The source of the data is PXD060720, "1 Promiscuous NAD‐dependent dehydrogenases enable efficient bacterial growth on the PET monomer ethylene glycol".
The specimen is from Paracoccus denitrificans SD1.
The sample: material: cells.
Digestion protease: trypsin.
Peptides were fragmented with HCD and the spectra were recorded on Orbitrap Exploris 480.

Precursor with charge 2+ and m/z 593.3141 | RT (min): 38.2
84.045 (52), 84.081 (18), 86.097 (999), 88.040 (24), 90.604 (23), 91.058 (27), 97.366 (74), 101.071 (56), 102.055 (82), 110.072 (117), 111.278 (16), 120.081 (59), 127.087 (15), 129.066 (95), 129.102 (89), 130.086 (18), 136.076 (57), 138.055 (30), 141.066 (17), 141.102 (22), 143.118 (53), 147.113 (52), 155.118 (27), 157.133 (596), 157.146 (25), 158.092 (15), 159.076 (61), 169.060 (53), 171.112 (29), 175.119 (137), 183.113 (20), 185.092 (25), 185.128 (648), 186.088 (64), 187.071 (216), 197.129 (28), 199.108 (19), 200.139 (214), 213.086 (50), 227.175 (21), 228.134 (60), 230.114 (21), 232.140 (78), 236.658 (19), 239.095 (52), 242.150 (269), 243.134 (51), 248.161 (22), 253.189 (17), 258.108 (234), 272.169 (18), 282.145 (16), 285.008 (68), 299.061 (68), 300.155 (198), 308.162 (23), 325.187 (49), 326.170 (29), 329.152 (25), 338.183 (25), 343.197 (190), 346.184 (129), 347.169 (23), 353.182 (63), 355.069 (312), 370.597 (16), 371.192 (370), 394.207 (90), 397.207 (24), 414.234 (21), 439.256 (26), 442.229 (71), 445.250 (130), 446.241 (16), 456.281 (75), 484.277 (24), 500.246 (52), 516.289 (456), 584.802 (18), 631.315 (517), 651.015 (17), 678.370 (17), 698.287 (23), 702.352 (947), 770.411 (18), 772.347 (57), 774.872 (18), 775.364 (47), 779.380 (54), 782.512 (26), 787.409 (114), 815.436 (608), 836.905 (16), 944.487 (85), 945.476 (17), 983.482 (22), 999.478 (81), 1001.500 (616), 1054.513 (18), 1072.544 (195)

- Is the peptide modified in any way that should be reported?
  No, none.

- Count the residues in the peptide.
  It contains 12 residues.

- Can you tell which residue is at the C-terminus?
  R = arginine.

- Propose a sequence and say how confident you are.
  LAGELADAVNGR
Confidence in the match: firm, 99%
Not ruled out: none

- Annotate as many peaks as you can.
  175.119 is y1, 232.140 is y2, 346.184 is y3, 445.250 is y4, 516.289 is y5, 631.315 is y6, 702.352 is y7, 815.436 is y8, 944.487 is y9, 1001.500 is y10, 1072.544 is y11, 185.128 is b2, 242.150 is b3, 371.192 is b4, 484.277 is b5, 158.092 is y1-NH3, 329.152 is y3-NH3, 983.482 is y10-H2O, 353.182 is b4-H2O, 157.133 is a2, 343.197 is a4, 456.281 is a5, 584.802 is prec-NH3²⁺, 101.071 is int AG-CO, 129.066 is int AG, 143.118 is int AV-CO, 159.076 is int GE-CO, 169.060 is int GE-H2O, 171.112 is int AV, 187.071 is int GE, 243.134 is int EL, 258.108 is int AGE, 282.145 is int GEL-H2O, 300.155 is int GEL, 84.045 is imm. E-H2O, 86.097 is imm. L/I, 88.040 is imm. D, 102.055 is imm. E

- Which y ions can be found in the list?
  y1, y2, y3, y4, y5, y6, y7, y8, y9, y10 and y11.